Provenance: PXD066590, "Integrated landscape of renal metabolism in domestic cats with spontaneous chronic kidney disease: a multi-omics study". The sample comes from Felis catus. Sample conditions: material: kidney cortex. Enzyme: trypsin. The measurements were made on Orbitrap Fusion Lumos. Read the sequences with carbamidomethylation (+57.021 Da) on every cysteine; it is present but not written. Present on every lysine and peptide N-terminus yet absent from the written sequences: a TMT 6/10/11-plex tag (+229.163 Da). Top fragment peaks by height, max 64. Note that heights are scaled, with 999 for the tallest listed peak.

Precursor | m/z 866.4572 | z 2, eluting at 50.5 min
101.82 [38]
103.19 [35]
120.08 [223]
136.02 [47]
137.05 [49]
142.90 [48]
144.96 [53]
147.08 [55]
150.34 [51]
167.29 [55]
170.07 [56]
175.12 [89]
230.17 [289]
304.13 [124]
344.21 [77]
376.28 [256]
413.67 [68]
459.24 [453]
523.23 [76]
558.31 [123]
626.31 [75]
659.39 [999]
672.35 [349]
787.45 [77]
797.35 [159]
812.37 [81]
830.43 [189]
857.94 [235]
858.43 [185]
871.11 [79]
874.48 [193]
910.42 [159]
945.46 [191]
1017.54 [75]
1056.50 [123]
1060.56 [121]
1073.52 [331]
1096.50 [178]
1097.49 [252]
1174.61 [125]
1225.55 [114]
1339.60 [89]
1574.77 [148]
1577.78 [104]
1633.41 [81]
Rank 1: NDVNWSQPGEK [almost certain, 99%]
Modifications: only the fixed ones
Molecular formula: C70[13C]8H120N18[15N]2O24
Theoretical neutral mass: 1730.8993 Da
Matched intensity: 63%
Backbone bonds with an ion: 8 of 10
Residues the ladder does not order: P8-E10
Identified fragments: cleaved tag (230.17); b1 (344.21); y1 (376.28); b2 (459.24); b3 (558.31); y4 (659.39); b4 (672.35); y5 (787.45); a5 (830.43); p-NH3++ (857.94); b5 (858.43); y6 (874.48); b6 (945.46); b7-NH3 (1056.50); y7 (1060.56); b7 (1073.52); y8 (1174.61); b10-NH3 (1339.60)